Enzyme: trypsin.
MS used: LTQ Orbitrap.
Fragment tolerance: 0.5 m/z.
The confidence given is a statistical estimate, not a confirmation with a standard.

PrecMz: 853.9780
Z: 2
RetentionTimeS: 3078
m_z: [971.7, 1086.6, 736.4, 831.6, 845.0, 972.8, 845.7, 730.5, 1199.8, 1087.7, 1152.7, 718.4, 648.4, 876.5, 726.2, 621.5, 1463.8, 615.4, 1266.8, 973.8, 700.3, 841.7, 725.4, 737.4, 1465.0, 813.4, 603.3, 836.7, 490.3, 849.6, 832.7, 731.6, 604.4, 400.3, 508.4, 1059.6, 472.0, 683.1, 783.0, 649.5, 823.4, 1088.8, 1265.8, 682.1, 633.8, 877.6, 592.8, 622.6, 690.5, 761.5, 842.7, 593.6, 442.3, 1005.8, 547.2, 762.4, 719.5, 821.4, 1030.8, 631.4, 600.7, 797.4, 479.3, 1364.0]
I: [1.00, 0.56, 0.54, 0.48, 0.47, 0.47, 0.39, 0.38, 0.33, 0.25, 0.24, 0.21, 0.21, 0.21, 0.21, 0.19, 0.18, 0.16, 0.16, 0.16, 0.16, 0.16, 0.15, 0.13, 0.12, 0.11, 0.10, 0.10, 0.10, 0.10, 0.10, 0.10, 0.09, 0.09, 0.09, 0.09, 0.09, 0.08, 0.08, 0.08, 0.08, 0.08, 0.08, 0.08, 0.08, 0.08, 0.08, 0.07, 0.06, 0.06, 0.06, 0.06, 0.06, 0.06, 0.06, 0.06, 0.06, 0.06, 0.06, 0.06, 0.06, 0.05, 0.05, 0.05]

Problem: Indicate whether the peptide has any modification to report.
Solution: Negative.

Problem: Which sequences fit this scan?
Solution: SGISYIDIPITFRPK - near certain

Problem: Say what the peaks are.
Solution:
400.3 y3
490.3 b5-H2O
508.4 b5
603.3 b6-H2O
621.5 b6
622.6 b6 iso1
631.4 y5-NH3
648.4 y5
649.5 y5 iso1
682.1 y11^2
718.4 b7-H2O
719.5 b7-H2O iso1
725.4 y12^2
736.4 b7
737.4 b7 iso1
761.5 y6
821.4 a8
845.0 precursor-H2O^2
849.6 b8
971.7 y8
972.8 y8 iso1
1059.6 b10
1086.6 y9
1087.7 y9 iso1
1199.8 y10
1463.8 b13
1465.0 b13 iso1

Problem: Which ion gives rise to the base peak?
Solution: The ion y8 gives the peak at m/z 971.7; it corresponds to the last 8 residues (IPITFRPK), charge 1+.